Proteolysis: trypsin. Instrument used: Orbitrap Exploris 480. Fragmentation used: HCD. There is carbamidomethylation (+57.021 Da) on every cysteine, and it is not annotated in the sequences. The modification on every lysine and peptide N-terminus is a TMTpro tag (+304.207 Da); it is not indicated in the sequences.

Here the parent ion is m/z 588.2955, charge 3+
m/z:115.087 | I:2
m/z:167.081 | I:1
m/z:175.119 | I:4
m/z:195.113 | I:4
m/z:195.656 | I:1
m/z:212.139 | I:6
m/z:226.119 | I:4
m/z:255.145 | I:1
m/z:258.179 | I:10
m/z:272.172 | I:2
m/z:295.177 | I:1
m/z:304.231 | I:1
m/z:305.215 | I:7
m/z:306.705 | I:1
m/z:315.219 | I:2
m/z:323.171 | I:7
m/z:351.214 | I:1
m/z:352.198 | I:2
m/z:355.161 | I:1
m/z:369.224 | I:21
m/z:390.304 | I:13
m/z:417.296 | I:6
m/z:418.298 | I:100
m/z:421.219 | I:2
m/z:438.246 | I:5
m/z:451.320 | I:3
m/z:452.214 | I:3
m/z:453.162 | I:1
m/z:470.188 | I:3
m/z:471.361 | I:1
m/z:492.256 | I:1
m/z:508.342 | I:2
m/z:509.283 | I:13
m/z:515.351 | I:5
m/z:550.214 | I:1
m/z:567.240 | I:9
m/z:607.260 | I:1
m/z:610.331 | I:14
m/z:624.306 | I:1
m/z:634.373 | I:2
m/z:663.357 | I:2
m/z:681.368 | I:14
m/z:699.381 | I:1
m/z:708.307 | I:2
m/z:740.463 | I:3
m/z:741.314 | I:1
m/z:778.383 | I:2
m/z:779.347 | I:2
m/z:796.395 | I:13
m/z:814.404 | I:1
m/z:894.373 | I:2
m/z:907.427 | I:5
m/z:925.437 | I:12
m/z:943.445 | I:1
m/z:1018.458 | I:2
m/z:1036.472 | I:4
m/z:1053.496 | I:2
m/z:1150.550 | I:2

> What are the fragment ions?
175.119 [y(1)], 195.113 [internal PP], 226.119 [internal PQ], 255.145 [y(2)-NH3], 272.172 [y(2)], 305.215 [intact tag], 323.171 [internal PPQ], 351.214 [y(3)-H2O], 352.198 [y(3)-NH3], 355.161 [internal PQE], 369.224 [y(3)], 390.304 [a(1)], 418.298 [b(1)], 438.246 [y(4)-H3PO4], 452.214 [internal PPQE], 470.188 [internal PQED], 509.283 [y(5)-H3PO4], 515.351 [b(2)], 567.240 [y(10)-H2O++], 607.260 [y(5)], 610.331 [y(6)-H3PO4], 624.306 [y(12)-H3PO4++], 681.368 [y(7)-H3PO4], 708.307 [y(6)], 740.463 [b(4)], 779.347 [y(7)], 796.395 [y(8)-H3PO4], 894.373 [y(8)], 925.437 [y(9)-H3PO4], 1053.496 [y(10)-H3PO4], 1150.550 [y(11)-H3PO4]

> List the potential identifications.
LPPQEDATAS[Phospho]PPR
Confidence in the match: almost certain, 99%